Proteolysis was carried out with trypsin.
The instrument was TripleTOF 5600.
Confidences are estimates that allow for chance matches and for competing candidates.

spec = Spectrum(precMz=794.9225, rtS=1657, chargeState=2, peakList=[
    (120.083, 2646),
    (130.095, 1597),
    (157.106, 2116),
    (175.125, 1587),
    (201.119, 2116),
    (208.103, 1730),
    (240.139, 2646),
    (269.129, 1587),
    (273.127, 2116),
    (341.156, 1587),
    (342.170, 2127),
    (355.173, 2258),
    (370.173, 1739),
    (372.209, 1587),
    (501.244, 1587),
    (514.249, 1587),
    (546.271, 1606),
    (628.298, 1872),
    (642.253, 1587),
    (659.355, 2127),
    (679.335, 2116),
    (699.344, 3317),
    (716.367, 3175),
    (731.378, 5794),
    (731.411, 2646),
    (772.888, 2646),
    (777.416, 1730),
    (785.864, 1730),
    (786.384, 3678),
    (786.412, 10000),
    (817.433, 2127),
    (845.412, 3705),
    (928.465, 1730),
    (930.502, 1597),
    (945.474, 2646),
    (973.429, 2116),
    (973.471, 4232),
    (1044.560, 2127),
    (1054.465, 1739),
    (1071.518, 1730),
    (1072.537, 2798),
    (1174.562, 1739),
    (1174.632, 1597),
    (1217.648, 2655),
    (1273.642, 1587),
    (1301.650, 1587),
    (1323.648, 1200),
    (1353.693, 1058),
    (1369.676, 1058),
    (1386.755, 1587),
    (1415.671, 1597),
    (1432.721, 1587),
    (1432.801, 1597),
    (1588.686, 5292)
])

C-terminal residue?
Residue: arginine (R).

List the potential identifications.
RQSSSLGEQVQTLR
Match probability: 99%

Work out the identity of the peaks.
b3-NH3 (355.17); b5 (546.27); b6 (659.36); b7-NH3 (699.34); b7 (716.37); p-NH3^2 (786.41); b8 (845.41); y8 (930.50); a9 (945.47); b9 (973.47); b10 (1072.54); y11 (1217.65); a12 (1273.64); b12 (1301.65); y13 (1432.72)